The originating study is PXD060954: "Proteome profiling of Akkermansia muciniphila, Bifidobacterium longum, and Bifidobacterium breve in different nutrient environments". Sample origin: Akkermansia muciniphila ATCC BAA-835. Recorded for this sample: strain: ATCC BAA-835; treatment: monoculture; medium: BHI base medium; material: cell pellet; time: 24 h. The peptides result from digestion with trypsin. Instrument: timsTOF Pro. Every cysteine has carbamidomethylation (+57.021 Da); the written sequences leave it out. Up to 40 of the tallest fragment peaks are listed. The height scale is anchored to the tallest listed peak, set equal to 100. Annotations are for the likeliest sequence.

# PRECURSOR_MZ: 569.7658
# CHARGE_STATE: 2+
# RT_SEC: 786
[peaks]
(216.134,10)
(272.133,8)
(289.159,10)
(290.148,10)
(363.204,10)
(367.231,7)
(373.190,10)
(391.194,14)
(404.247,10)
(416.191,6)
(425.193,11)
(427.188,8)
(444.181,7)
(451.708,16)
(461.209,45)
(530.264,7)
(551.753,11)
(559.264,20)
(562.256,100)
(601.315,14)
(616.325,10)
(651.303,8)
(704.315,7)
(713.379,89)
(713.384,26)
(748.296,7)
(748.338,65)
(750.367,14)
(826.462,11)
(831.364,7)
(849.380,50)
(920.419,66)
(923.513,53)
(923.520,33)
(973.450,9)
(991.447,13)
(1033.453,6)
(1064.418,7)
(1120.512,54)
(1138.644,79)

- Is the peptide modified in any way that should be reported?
  None to report.

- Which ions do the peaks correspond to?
  y(2)-NH3 at 272.133, y(2) at 289.159, b(3) at 290.148, b(4)-H2O at 373.190, b(4) at 391.194, y(7)-H2O++ at 416.191, y(7)++ at 425.193, y(4)-NH3 at 444.181, y(8)-H2O++ at 451.708, y(4) at 461.209, b(5)-H2O at 559.264, y(5) at 562.256, y(6) at 748.338, y(7)-H2O at 831.364, y(7) at 849.380, y(8) at 920.419, y(9)-H2O at 973.450, y(9) at 991.447

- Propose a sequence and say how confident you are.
  FAATWTGDNR
Probability correct: 0.99

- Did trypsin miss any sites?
  Missed cleavages: none.

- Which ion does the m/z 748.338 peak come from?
  At m/z 748.338: y(6), corresponding to the last 6 residues (WTGDNR), charge 1+.